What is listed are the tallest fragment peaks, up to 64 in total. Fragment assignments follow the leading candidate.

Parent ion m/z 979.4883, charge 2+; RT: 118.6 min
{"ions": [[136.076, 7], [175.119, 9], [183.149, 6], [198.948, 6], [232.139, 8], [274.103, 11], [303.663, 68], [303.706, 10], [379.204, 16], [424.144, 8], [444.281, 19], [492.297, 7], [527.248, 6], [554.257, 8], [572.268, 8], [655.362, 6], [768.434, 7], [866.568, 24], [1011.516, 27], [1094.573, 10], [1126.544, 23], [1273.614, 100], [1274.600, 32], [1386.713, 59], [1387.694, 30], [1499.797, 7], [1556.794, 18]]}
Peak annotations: 175.119 -> y1; 232.139 -> y2; 379.204 -> y3; 492.297 -> y4; 655.362 -> y5; 768.434 -> y6; 1011.516 -> y8; 1126.544 -> y9; 1273.614 -> y10; 1386.713 -> y11; 1499.797 -> y12; 1556.794 -> y13; 274.103 -> b3; 572.268 -> b6; 554.257 -> b6-H2O; 136.076 -> imm. Y
Suggested sequence: TGDQGLIFDNELYIFGR
Reliability: secure
Precursor mass error: +2.0 ppm | Matched intensity: 60% | Cleavages seen: 13 of 16 | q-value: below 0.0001 | Species: Streptococcus mutans | Precursor neutral mass: 1956.962 Da | Order taken from the database: T1-D3, N10-E11

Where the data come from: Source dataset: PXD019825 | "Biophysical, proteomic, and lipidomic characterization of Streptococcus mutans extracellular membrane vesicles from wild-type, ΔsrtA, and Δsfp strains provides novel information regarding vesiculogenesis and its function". Organism(s): Streptococcus mutans serotype C. Recorded for this sample: material: cytoplasmic membrane; medium: Terleckyj defined medium; genotype: wild type. Proteolysis was carried out with trypsin. Measured on Q Exactive HF.